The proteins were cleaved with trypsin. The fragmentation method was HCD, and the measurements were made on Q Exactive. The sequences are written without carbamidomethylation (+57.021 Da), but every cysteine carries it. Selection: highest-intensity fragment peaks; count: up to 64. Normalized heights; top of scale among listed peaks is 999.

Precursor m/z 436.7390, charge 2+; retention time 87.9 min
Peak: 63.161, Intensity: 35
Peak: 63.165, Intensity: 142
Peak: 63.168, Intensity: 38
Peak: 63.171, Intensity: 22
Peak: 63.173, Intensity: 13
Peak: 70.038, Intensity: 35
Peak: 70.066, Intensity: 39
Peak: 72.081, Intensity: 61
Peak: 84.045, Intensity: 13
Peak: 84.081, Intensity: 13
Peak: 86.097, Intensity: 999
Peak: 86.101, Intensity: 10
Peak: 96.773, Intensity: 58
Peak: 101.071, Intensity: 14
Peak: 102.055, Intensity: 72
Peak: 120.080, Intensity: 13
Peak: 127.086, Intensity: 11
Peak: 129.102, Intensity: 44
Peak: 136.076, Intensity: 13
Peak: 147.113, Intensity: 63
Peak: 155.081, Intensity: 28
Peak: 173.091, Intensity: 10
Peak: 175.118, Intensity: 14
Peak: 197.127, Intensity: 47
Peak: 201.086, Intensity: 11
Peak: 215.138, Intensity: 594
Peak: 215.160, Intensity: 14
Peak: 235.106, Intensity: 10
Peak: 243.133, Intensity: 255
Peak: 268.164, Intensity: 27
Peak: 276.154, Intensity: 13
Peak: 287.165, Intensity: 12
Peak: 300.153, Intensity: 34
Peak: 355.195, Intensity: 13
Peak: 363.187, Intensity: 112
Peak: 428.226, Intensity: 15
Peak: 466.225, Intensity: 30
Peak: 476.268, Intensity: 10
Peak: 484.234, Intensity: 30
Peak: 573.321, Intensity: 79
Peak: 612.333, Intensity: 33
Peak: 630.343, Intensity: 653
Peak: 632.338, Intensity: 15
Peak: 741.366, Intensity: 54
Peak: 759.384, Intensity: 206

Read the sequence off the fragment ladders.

Precursor (2+) at m/z 436.7390: neutral mass 871.463 Da.

y series, C-terminal residue first, counted from water plus a proton (19.018):
y1 147.113: +128.095 = K
y2 276.154: +129.041 = E
y3 363.187: +87.033 = S
y4 476.268: +113.081 = L/I
y5 573.321: +97.053 = P
y6 630.343: +57.022 = G
y7 759.384: +129.041 = E
How far from the last y ion to MH+? 113.09 = L/I

b series (read from the N-terminus; start 1.007, a proton):
b2 243.133: +242.126 = possibly E + L/I, or K + N (order not shown)
b3 300.153: +57.020 = G

With a calculated mass of 871.465 Da, LEGPLSEK is the matched peptide. Caveat: nothing in these steps tells L from I.

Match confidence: confident
Fragment ions:
m/z 70.066: Imm-P
m/z 84.045: Imm-E-18
m/z 84.081: Imm-K-17
m/z 86.097: Imm-L/I
m/z 102.055: Imm-E
m/z 127.086: internal-GP-28
m/z 129.102: y1-18
m/z 147.113: y1
m/z 155.081: internal-GP
m/z 215.138: a2
m/z 243.133: b2
m/z 268.164: internal-GPL
m/z 276.154: y2
m/z 287.165: y5^2+
m/z 300.153: b3
m/z 355.195: internal-GPLS
m/z 363.187: y3
m/z 428.226: prec-17^2+
m/z 476.268: y4
m/z 573.321: y5
m/z 612.333: y6-18
m/z 630.343: y6
m/z 759.384: y7